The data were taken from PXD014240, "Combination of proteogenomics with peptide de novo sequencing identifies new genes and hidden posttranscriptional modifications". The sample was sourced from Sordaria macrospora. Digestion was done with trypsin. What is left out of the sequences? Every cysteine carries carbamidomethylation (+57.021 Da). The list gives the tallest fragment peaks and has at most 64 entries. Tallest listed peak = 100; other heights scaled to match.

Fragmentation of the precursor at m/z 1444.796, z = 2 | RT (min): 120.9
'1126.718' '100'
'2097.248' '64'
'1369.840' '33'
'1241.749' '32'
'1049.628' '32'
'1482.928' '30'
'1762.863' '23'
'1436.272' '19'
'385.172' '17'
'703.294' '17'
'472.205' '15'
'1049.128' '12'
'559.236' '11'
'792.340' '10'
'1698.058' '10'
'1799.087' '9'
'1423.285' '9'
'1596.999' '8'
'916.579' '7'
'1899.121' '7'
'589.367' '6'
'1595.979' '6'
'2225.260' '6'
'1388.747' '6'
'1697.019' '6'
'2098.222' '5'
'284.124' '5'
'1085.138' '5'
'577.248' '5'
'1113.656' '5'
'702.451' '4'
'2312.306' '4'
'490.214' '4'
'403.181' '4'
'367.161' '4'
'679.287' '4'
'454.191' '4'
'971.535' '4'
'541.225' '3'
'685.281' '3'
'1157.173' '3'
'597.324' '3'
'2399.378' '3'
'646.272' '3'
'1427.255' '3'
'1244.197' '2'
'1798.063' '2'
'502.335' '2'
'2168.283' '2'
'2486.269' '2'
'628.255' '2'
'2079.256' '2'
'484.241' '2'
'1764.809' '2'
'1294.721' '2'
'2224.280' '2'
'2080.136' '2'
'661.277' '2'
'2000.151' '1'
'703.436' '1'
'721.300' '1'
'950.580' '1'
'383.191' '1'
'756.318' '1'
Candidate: (+42.01)-ASTTSSSGAPTTTTIIKDPITLLSTILR
Posterior probability: 99%
Formula: C125H218N32O45 | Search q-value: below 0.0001 | Protein's organism: Sordaria macrospora
What each peak is: y4 (502.335), y5 (589.367), y6 (702.451), y8 (916.579), y10 (1126.718), y11 (1241.749), y12 (1369.840), y13 (1482.928), y19 (2097.248), y19++ (1049.128), y20 (2168.283), y23 (2399.378), b4 (403.181), b5 (490.214), b6 (577.248), b8 (721.300), b9 (792.340), b18 (1762.863), y19-H2O (2079.256), b3-H2O (284.124), b4-H2O (385.172), b5-H2O (472.205), b6-H2O (559.236), b7-H2O (646.272), b8-H2O (703.294), precursor-NH3++ (1436.272)